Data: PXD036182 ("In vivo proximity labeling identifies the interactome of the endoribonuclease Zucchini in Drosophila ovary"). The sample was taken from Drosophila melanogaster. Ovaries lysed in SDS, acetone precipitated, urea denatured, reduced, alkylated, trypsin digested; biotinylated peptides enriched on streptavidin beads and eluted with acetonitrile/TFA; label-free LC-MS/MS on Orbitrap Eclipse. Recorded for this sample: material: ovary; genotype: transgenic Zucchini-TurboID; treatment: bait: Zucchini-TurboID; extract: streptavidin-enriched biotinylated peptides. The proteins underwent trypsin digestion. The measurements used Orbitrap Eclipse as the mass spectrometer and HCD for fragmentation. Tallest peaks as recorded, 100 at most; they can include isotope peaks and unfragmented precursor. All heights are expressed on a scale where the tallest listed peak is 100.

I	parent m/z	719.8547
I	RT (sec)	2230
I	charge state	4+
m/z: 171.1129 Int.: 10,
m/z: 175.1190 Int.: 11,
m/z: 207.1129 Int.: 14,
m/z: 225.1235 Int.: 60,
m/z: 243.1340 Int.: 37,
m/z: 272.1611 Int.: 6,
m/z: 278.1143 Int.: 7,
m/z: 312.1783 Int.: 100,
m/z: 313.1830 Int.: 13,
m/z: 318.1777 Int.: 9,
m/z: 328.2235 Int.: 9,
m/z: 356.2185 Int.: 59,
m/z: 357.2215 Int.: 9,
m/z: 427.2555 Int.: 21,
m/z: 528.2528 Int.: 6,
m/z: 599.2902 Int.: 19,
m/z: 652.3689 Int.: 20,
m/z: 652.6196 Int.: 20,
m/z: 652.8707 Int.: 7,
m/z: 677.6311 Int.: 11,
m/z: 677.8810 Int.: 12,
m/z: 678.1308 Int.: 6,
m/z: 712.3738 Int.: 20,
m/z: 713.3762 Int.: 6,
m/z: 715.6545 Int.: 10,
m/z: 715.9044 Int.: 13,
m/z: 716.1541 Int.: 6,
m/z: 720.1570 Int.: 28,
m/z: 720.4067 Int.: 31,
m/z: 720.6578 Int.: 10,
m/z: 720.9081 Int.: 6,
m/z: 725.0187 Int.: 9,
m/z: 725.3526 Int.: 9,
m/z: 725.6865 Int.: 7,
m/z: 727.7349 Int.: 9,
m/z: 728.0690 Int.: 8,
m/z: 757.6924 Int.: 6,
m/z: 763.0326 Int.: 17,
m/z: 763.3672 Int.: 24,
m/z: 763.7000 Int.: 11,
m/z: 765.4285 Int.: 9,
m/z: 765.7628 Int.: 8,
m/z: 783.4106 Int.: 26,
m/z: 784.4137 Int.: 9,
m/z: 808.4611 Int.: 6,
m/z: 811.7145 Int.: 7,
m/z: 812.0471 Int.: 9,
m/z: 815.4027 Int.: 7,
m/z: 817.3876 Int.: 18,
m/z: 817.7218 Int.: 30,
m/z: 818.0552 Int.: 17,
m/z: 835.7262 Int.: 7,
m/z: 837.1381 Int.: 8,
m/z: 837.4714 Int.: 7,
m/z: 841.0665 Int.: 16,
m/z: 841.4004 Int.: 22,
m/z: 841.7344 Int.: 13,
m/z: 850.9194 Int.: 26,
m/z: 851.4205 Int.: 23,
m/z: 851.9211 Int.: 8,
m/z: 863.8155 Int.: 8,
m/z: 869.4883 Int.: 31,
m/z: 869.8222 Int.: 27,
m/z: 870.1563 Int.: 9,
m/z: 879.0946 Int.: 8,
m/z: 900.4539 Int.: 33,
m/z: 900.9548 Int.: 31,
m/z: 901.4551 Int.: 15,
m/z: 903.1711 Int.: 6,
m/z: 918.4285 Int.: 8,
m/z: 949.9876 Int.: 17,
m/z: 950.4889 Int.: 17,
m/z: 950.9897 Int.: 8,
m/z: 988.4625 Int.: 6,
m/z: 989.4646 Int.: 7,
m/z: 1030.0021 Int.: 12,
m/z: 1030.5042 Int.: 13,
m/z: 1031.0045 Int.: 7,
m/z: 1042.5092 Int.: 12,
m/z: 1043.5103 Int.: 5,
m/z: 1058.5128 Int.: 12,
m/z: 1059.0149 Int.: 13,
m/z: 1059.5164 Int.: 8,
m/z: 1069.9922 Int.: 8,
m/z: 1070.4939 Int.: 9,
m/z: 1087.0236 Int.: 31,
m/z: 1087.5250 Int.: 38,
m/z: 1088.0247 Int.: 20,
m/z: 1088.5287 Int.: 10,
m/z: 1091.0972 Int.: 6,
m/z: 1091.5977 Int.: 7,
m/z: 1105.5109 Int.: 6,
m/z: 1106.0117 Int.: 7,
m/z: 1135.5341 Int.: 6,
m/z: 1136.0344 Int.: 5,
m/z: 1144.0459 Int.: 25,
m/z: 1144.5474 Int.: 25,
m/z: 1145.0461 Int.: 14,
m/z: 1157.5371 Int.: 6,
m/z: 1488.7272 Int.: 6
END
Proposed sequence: [+42.0106]-SILAYNGGC[+57.0215]VVAMRGKDC[+57.0215]VAIATDHR (confidence 0.99)
Molecular formula: C120H198N38O38S3 | Monoisotopic mass: 2875.3891 Da | Error: +0.2 ppm | Explained intensity: 70% | Bonds covered: 19 of 25 | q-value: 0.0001 | Species: Drosophila melanogaster
Ion assignments:
171.1129  internal VA
175.1190  y1+
225.1235  b2-H2O+
243.1340  b2+
278.1143  internal YN
312.1783  y2+
313.1830  y2+ isotope
328.2235  a3+
356.2185  b3+
357.2215  b3+ isotope
427.2555  b4+
528.2528  y4+
599.2902  y5+
712.3738  y6+
713.3762  y6+ isotope
725.0187  y20+++
725.3526  y20+++ isotope
725.6865  y20+++ 2nd isotope
763.0326  y21+++
763.3672  y21+++ isotope
763.7000  y21+++ 2nd isotope
783.4106  y7+
784.4137  y7+ isotope
815.4027  y14++
817.3876  y22+++
817.7218  y22+++ isotope
818.0552  y22+++ 2nd isotope
841.0665  y23+++
841.4004  y23+++ isotope
841.7344  y23+++ 2nd isotope
850.9194  y15++
851.4205  y15++ isotope
851.9211  y15++ 2nd isotope
900.4539  y16++
900.9548  y16++ isotope
901.4551  y16++ 2nd isotope
949.9876  y17++
950.4889  y17++ isotope
950.9897  y17++ 2nd isotope
1030.0021  y18++
1030.5042  y18++ isotope
1031.0045  y18++ 2nd isotope
1042.5092  y9+
1043.5103  y9+ isotope
1058.5128  y19++
1059.0149  y19++ isotope
1059.5164  y19++ 2nd isotope
1087.0236  y20++
1087.5250  y20++ isotope
1088.0247  y20++ 2nd isotope
1088.5287  y20++ 3rd isotope
1135.5341  y21-NH3++
1136.0344  y21-NH3++ isotope
1144.0459  y21++
1144.5474  y21++ isotope
1145.0461  y21++ 2nd isotope
1157.5371  y10+